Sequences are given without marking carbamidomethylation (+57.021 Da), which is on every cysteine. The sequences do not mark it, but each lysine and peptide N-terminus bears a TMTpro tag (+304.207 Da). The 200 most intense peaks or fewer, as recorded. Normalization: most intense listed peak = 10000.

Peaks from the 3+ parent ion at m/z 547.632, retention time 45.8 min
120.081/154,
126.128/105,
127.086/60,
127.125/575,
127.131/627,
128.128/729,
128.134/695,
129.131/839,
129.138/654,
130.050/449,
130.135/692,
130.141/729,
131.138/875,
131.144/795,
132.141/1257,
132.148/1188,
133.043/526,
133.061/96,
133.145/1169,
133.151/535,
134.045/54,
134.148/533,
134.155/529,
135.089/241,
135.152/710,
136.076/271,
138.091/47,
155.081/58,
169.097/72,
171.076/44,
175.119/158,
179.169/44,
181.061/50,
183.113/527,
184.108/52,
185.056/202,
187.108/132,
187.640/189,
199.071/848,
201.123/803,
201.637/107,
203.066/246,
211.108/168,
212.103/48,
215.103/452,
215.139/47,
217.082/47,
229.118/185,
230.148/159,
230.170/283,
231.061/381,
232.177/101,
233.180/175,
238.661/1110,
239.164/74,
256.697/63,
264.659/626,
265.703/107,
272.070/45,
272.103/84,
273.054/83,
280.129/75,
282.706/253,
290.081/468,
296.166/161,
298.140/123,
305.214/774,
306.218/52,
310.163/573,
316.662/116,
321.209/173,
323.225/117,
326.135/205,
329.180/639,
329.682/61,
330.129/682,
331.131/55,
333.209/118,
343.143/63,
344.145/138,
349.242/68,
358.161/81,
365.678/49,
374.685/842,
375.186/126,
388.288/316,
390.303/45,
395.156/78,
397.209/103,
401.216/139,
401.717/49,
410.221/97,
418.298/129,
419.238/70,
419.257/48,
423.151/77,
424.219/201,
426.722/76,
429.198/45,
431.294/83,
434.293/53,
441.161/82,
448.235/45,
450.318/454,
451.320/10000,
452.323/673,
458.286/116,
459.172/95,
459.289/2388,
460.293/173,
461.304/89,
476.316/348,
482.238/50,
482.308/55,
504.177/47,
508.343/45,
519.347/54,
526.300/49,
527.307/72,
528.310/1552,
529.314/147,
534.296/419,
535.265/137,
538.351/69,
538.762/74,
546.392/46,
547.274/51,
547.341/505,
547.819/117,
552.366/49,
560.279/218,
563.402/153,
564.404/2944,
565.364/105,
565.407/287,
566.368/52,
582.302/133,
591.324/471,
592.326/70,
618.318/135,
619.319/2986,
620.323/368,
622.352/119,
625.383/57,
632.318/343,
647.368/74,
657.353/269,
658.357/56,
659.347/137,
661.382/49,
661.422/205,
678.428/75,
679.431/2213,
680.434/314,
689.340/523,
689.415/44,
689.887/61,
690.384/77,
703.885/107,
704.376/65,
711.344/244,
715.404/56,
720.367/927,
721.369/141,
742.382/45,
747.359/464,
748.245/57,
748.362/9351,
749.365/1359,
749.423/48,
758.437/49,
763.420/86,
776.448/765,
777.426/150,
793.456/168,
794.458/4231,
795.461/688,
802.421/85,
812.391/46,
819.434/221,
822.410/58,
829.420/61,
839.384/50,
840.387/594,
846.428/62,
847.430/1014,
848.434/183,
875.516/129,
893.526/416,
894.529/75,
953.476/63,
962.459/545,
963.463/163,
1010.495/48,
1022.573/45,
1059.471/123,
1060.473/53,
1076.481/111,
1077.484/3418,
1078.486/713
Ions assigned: y1 +K = 451.320 | y2 +L = 564.404 | y2(2+) = 282.706 | y3 +D = 679.431 | y4 +D = 794.458 | y5 +V = 893.526 | y6 +E = 1022.573 | b2 +PG = 459.289 | b3 +C = 619.319 | b4 +E = 748.362 | b5 +V = 847.430 | b6 +D = 962.459 | b7 +D = 1077.484 | y1-NH3 = 434.293 | y2-H2O = 546.392 | y3-H2O = 661.422 | y4-H2O = 776.448 | y4-NH3 = 777.426 | y5-H2O = 875.516 | b5-H2O = 829.420 | b7-H2O = 1059.471 | a2 = 431.294 | a3 = 591.324 | a4 = 720.367 | a5 = 819.434 | internal VD-CO = 187.108 | internal EV-CO = 201.123 | internal DD-CO = 203.066 | internal EV-H2O = 211.108 | internal VD = 215.103 | internal EV = 229.118 | internal DD = 231.061 | internal CE-H2O = 272.070 | internal CE = 290.081 | internal EVD-H2O = 326.135 | internal VDD = 330.129 | internal EVD = 344.145 | internal EVDD = 459.172 | internal CEVD = 504.177 | imm(C(cam)) = 133.043 | intact tag = 305.214 | reporter = 126.128 | reporter = 127.125 | reporter = 127.131 | reporter = 128.128 | reporter = 128.134 | reporter = 129.131 | reporter = 129.138 | reporter = 130.135 | reporter = 130.141 | reporter = 131.138 | reporter = 131.144 | reporter = 132.141 | reporter = 132.148 | reporter = 133.145 | reporter = 133.151 | reporter = 134.148 | reporter = 134.155 | reporter = 135.152 | intact tag+i = 306.218 | internal VDD+i = 331.131 | y1+i = 452.323 | b2+i = 460.293 | y2+i = 565.407 | a3+i = 592.326 | b3+i = 620.323 | y3+i = 680.434 | a4+i = 721.369 | b4+i = 749.365 | y4+i = 795.461 | b5+i = 848.434 | y5+i = 894.529 | b6+i = 963.463 | b7-H2O+i = 1060.473 | b7+i = 1078.486
Top hit: PGCEVDDLK (very strong, 99%)
Mods: only the fixed ones; Elemental formula: C58[13C]14H119N13[15N]4O23S; Calculated monoisotopic mass: 1639.8737 Da; Intensity explained: 76%; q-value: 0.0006; Measured neutral mass: 1639.874 Da; Stretches of unproven order: P1-G2

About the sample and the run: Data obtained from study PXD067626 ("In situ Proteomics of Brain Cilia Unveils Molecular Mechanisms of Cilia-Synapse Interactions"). The sample was prepared from Mus musculus. Experimental condition: extract: streptavidin-enriched biotinylated proteins; fraction: fraction 3. Digest: trypsin. Peptide fragmentation: HCD.